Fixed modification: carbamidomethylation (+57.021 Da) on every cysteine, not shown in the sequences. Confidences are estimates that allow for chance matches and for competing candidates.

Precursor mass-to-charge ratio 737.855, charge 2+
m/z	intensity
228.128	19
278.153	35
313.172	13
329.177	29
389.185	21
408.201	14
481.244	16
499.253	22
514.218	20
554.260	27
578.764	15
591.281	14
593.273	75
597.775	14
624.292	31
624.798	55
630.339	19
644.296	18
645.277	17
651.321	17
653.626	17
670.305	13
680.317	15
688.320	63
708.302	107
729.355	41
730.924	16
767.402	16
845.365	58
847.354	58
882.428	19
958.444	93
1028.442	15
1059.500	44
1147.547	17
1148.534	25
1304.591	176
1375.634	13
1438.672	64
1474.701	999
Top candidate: VAGTSTLHDWEMK
Estimated probability: 99%
Modifications: none
Formula: C64H99N17O21S
Intensity explained: 78%
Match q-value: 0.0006
Protein match: YceI-like domain-containing protein (SAMN05444388_101123, A0A1M5FVS6)
Protein positions: 38-50
Neutral mass: 1473.695 Da
Peak annotations: {"y2": 278.153, "b4": 329.177, "y3-H2O": 389.185, "b6-H2O": 499.253, "y4": 593.273, "y10++": 624.292, "b7": 630.339, "y11-NH3++": 644.296, "y12++": 688.320, "y5": 708.302, "b8": 767.402, "y6": 845.365, "b9": 882.428, "y7": 958.444, "y8": 1059.500, "y11": 1304.591, "y12": 1375.634, "precursor": 1474.701}

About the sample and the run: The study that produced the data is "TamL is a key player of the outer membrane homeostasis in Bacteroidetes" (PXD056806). The analysed material came from Flavobacterium johnsoniae. Recorded for this sample: medium: CYE medium. Proteins were digested with trypsin. The mass spectrometer used for acquisition was timsTOF Pro.